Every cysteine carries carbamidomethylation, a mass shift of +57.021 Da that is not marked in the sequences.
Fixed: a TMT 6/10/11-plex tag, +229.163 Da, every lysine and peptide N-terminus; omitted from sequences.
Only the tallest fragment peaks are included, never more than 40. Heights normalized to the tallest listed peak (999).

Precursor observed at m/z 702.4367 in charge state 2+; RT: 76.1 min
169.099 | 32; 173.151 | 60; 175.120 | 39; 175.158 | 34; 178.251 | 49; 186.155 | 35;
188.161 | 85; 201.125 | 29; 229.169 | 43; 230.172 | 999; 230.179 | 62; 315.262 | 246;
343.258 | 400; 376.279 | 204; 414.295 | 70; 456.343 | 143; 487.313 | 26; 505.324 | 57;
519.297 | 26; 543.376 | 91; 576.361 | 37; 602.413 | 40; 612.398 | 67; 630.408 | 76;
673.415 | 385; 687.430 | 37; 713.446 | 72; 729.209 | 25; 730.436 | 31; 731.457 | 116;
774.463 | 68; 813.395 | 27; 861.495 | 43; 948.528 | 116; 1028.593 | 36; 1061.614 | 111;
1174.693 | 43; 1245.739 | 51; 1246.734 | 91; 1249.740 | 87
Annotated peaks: y1 376.279, y2 505.324, y3 576.361, y4 673.415, y5 774.463, y6 861.495, y7 948.528, y8 1061.614, b1 343.258, b2 456.343, b3 543.376, b4 630.408, b5 731.457, b8 1028.593, y2-H2O 487.313, b4-H2O 612.398, b5-H2O 713.446, a1 315.262, a4 602.413, internal PA 169.099, internal LS 201.125, tag ion 230.172
Call: ILSSTPAEK
Probability: 99%
Monoisotopic mass: 1402.8437 Da; Precursor error: +10.8 ppm; Species: Desulfitobacterium hafniense; Residues the ladder does not order: none

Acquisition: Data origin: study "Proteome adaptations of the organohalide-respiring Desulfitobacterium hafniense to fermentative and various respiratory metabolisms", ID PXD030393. The sample was taken from Desulfitobacterium hafniense DCB-2. Recorded for this sample: strain: DCB-2; material: cells; extract: OFF-Gel peptide fraction; fraction: 06. The enzyme used for digestion was trypsin. Instrument = Orbitrap Fusion Lumos; fragmentation = HCD.